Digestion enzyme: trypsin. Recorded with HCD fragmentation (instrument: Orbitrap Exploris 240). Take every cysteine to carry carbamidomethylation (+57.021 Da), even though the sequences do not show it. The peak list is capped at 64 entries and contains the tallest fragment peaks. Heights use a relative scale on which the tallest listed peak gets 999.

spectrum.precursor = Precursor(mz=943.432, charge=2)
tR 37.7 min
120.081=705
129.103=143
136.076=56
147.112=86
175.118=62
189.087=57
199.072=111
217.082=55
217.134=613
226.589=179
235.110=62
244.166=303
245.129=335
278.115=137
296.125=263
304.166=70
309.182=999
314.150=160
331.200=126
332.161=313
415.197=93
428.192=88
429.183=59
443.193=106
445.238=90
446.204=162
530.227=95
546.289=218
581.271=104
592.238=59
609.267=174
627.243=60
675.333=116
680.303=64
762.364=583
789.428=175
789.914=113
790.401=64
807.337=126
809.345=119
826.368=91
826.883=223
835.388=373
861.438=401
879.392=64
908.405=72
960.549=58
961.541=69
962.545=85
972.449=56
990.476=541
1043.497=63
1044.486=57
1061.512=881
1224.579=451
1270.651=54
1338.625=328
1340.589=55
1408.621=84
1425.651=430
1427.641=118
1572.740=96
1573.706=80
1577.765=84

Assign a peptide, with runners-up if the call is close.
1. ESPFSNYAEVSETNSPK | 99%

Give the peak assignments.
147.112 y1, 244.166 y2, 331.200 y3, 445.238 y4, 546.289 y5, 675.333 y6, 762.364 y7, 861.438 y8, 990.476 y9, 1061.512 y10, 1224.579 y11, 1338.625 y12, 1425.651 y13, 1572.740 y14, 835.388 y15(2+), 217.082 b2, 129.103 y1-H2O, 1043.497 y10-H2O, 1044.486 y10-NH3, 1408.621 y13-NH3, 826.883 y15-NH3(2+), 199.072 b2-H2O, 296.125 b3-H2O, 443.193 b4-H2O, 530.227 b5-H2O, 807.337 b7-H2O, 189.087 a2, 217.134 int. PF-CO, 235.110 int. FS, 245.129 int. PF, 278.115 int. NY, 314.150 int. SPF-H2O, 332.161 int. SPF, 446.204 int. PFSN, 609.267 int. PFSNY, 680.303 int. PFSNYA, 120.081 immonium F, 136.076 immonium Y